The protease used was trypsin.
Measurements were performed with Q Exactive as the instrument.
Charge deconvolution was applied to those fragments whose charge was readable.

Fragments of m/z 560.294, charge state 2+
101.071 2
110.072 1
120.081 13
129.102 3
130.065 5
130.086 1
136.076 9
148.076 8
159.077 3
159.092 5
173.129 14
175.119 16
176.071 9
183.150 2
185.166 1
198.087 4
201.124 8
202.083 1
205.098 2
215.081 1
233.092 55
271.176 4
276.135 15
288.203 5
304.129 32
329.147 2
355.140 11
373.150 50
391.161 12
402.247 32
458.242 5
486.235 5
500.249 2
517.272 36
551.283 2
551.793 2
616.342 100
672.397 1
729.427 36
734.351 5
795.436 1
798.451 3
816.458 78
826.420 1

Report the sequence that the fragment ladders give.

The neutral mass of the precursor (m/z 560.294, 2+) is 1118.573 Da.

Starting from water plus a proton (19.018), the y series reads from the C-terminus:
y1 175.119: +156.101 = R
y2 288.203: +113.084 = L/I
y3 402.247: +114.044 = N
y4 517.272: +115.025 = D
y5 616.342: +99.070 = V
y6 729.427: +113.085 = L/I
y7 816.458: +87.031 = S
Gap between the last y ion and the whole peptide (MH+): 303.12 = a gap that fits M(+15.99) + R (order open)

The b series is read from the N-terminus and starts from a proton (1.007):
b1 176.071: +175.064 = F with the terminal +27.99
b2 233.092: +57.021 = G
b3 304.129: +71.037 = A
b4 391.161: +87.032 = S

Matched to [Formyl]-FGASIVDNLR, 1118.572 Da calc. The mass differences alone cannot distinguish L from I.

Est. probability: 90%
Ions assigned: [(175.119, "y1"), (288.203, "y2"), (402.247, "y3"), (517.272, "y4"), (616.342, "y5"), (729.427, "y6"), (816.458, "y7"), (176.071, "b1"), (233.092, "b2"), (304.129, "b3"), (391.161, "b4"), (271.176, "y2-NH3"), (500.249, "y4-NH3"), (798.451, "y7-H2O"), (215.081, "b2-H2O"), (373.150, "b4-H2O"), (486.235, "b5-H2O"), (148.076, "a1"), (205.098, "a2"), (276.135, "a3"), (551.283, "precursor-H2O++"), (159.077, "int(AS)"), (173.129, "int(SI-CO)"), (201.124, "int(SI)"), (329.147, "int(VDN)"), (120.081, "immonium F")]